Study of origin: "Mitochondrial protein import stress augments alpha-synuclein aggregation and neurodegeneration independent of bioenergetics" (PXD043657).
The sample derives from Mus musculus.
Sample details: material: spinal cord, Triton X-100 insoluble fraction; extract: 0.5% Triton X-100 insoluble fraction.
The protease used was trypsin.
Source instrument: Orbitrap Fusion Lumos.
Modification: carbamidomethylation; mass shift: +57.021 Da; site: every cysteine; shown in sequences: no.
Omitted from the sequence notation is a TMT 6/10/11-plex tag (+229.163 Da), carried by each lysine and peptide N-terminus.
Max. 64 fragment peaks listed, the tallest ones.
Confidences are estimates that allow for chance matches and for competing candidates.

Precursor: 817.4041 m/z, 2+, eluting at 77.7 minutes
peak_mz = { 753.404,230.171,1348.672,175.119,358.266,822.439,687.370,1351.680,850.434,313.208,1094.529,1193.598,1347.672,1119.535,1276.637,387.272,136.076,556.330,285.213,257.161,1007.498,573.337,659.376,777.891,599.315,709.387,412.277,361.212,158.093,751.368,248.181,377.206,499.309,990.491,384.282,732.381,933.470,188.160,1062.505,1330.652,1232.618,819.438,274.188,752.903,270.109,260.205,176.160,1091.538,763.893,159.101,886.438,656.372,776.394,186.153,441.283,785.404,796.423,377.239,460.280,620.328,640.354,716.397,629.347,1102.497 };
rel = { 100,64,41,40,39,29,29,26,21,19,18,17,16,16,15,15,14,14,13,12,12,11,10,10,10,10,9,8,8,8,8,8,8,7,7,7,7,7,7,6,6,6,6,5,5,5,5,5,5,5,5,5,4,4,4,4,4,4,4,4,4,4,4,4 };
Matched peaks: 175.119 y1 +R, 274.188 y2 +V, 387.272 y3 +L, 573.337 y5 +GE, 361.212 b1 +M, 460.280 b2 +V, 751.368 b5 +SGM[Oxidation], 158.093 y1-NH3, 257.161 y2-NH3, 656.372 y6-CH4SO, 819.438 y7-CH4SO, 687.370 b5-CH4SO, 850.434 b6-CH4SO, 785.404 prec-CH4SO++, 136.076 Y immonium, 230.171 intact tag
Likeliest peptide: MVSGM[Oxidation]YM[Oxidation]GELVR
Confidence in the match: 55%
Other possibilities: M[Oxidation]VSGMYM[Oxidation]GELVR (40%)
From protein: Hexokinase-1 (Hk1, P17710) | Location: 352-363